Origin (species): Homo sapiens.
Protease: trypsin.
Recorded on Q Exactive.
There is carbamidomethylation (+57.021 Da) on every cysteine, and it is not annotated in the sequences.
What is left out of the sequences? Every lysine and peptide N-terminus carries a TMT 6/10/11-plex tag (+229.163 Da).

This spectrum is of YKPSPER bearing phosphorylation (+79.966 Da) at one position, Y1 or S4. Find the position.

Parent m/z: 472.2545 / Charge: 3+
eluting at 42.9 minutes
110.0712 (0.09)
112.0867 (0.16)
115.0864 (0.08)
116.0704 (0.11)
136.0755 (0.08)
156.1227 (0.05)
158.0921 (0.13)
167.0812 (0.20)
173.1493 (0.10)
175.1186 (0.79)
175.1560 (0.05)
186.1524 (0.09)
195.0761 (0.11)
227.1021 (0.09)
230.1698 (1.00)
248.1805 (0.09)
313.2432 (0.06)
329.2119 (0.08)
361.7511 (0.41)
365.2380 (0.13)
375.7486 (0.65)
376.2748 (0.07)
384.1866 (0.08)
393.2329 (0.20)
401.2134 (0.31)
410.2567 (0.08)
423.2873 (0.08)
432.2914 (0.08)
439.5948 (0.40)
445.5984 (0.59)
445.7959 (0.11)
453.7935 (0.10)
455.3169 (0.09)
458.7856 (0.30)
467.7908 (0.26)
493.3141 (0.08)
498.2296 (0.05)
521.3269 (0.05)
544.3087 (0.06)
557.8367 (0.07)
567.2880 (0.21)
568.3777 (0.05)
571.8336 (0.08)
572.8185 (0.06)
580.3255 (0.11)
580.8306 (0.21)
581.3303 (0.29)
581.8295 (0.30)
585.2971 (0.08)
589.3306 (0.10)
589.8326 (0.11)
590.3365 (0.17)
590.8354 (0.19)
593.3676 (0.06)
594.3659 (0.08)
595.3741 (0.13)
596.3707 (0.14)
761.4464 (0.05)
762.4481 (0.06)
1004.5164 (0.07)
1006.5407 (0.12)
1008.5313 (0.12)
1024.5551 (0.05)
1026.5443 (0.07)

The peptide is YKPS[+79.9663]PER, with the modification on S4. For b2²⁺ at 375.7486 and b1 at 393.2329, S4 gives a match and placement on Y1 gives none.

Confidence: confident
Ion assignments: 175.12 is y1, 401.21 is y3, 393.23 is b1, 375.75 is b2²⁺, 158.09 is y1-NH3, 384.19 is y3-NH3, 567.29 is y5-H3PO4, 1004.52 is y6-H2O, 458.79 is b4-H3PO4²⁺, 571.83 is b6-H3PO4²⁺, 365.24 is a1, 439.59 is prec-H3PO4³⁺, 112.09 is imm(R-NH3), 136.08 is imm(Y), 230.17 is whole tag